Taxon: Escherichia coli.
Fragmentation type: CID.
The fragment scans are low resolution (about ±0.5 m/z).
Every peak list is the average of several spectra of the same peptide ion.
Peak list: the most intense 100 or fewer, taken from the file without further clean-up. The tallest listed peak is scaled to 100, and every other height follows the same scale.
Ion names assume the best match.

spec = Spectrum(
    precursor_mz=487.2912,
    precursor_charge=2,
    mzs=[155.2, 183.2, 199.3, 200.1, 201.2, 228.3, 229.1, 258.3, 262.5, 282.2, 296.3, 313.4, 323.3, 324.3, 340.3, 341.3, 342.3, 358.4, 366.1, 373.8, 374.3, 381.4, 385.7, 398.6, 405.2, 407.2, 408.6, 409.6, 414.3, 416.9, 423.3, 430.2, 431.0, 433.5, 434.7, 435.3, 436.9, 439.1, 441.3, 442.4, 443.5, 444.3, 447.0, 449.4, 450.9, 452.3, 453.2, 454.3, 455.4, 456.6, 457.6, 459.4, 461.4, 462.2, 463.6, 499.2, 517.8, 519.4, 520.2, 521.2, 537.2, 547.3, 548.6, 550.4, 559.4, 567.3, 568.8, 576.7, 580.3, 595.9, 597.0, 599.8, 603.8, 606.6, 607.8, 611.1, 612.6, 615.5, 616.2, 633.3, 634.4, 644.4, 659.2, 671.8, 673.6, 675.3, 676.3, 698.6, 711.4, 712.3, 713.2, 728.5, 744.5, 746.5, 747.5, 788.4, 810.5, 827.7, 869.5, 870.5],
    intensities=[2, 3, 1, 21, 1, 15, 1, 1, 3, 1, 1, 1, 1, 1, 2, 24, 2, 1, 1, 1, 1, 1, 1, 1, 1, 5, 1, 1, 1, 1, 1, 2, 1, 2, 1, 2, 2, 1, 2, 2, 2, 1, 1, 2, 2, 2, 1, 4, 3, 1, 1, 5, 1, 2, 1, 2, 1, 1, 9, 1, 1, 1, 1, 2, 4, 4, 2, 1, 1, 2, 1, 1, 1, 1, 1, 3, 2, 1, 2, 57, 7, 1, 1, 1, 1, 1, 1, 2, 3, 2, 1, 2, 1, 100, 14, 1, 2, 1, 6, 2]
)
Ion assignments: 200.1 -> a2, 228.3 -> b2, 341.3 -> b3, 407.2 -> y3, 454.3 -> b4, 520.2 -> y4, 521.2 -> y4 M+1, 550.4 -> b5-NH3, 567.3 -> b5, 633.3 -> y5, 634.4 -> y5 M+1, 728.5 -> y6-H2O, 746.5 -> y6, 747.5 -> y6 M+1
Suggested sequence: NLILLMEK, confident, 99%
PTMs: none
Theoretical neutral mass: 972.5678 Da
Intensity explained: 67%
Protein: Heme exporter protein C (ccmC, P0ABM1)
Residues: 223-230
Species: Escherichia coli